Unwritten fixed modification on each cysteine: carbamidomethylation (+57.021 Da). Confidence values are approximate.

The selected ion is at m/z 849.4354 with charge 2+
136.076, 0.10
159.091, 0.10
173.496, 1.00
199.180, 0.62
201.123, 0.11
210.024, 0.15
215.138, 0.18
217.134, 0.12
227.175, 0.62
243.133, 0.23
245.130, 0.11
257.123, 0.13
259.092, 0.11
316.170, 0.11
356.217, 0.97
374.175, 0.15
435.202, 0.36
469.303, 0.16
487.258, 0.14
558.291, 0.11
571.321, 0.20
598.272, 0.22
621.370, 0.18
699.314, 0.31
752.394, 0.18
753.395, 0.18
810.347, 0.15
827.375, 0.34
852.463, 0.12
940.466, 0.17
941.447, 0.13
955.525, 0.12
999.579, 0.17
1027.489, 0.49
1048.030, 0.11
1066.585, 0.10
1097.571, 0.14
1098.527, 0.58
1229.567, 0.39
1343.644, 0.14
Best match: LLEIMASIQTYCQK [99%]
Elemental formula: C74H124N18O23S2; Monoisotopic mass: 1696.8528 Da; Explained intensity: 65%; Cleavages seen: 10 of 13; Protein's organism: Mus musculus; Neutral mass: 1696.856 Da
Identified fragments:
  136.076 Imm-Y
  199.180 a2
  201.123 int. SI
  215.138 int. LE-28
  227.175 b2
  243.133 int. LE
  245.130 int. IM
  316.170 int. IMA
  356.217 b3
  374.175 int. EIM
  435.202 y3
  469.303 b4
  487.258 int. LEIM
  598.272 y4
  699.314 y5
  810.347 y6-17
  827.375 y6
  940.466 y7
  1027.489 y8
  1098.527 y9
  1229.567 y10

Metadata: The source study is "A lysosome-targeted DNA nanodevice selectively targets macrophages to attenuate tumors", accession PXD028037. This one is from Mus musculus. Protease for the digest: trypsin. For these measurements the instrument was Orbitrap Fusion Lumos and fragmentation was done by HCD.